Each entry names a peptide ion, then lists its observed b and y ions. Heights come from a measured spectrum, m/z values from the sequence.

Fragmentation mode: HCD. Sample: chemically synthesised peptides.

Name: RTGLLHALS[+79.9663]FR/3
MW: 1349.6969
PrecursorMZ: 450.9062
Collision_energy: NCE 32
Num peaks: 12
158.092 2 b3 2+
175.119 8 y1
315.178 5 b3
322.187 12 y2
339.706 37 b6 2+
375.224 10 b7 2+
405.687 2 y6 2+
428.262 32 b4
431.767 1 b8 2+
541.346 100 b5
673.307 2 y5
678.405 4 b6

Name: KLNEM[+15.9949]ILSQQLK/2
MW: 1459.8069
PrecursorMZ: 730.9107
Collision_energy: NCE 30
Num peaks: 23
147.113 70 y1
242.186 50 b2
260.197 60 y2
356.229 20 b3
388.255 30 y3
429.741 20 b7 2+
485.272 20 b4
516.314 20 y4
601.316 30 b10 2+
603.346 100 y5
632.307 20 b5
716.430 90 y6
745.391 40 b6
829.514 50 y7
858.475 70 b7
945.507 20 b8
976.550 40 y8
1073.566 30 b9
1105.592 20 y9
1201.625 50 b10
1219.635 70 y10
1314.709 20 b11
1332.719 40 y11

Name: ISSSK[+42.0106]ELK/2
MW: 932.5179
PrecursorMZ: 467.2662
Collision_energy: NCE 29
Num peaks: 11
147.113 10 y1
201.123 24 b2
260.197 6 y2
367.208 3 y6 2+
389.239 6 y3
410.724 3 y7 2+
559.345 7 y4
646.377 14 y5
674.336 4 b6
733.409 70 y6
820.441 100 y7

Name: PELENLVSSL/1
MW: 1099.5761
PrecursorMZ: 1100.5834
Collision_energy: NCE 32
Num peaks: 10
219.134 2 y2
227.103 86 b2
306.166 2 y3
340.187 72 b3
405.234 2 y4
469.229 84 b4
583.272 78 b5
696.356 100 b6
795.425 19 b7
882.457 5 b8

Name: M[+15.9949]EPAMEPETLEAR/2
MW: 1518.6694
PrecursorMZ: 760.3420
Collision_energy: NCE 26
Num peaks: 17
175.119 3 y1
246.156 4 y2
277.085 24 b2
374.138 3 b3
375.199 2 y3
408.217 2 y7 2+
445.175 9 b4
576.216 8 b5
589.330 3 y5
622.303 100 y11 2+
705.258 11 b6
815.426 52 y7
944.468 23 y8
1075.509 16 y9
1146.546 6 y10
1243.599 55 y11
1274.528 1 b11

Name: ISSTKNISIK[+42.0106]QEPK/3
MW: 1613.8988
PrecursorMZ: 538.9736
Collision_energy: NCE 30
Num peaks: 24
147.113 4 y1
201.123 17 b2
244.166 22 y2
336.190 3 y5 2+
373.208 3 y3
392.732 3 y6 2+
416.232 1 b8 2+
436.248 2 y7 2+
501.267 9 y4
517.298 2 b5
613.859 12 y10 2+
631.341 12 b6
664.383 8 y11 2+
671.372 27 y5
686.378 1 b12 2+
707.899 47 y12 2+
744.425 6 b7
751.415 100 y13 2+
784.456 18 y6
831.457 7 b8
871.488 28 y7
944.541 2 b9
984.572 9 y8
1098.615 17 y9

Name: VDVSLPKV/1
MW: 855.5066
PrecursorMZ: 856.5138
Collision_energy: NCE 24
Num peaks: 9
246.181 1 y2
343.234 100 y3
401.203 2 b4
456.318 6 y4
514.287 9 b5
543.350 6 y5
642.419 25 y6
739.435 3 b7
757.445 3 y7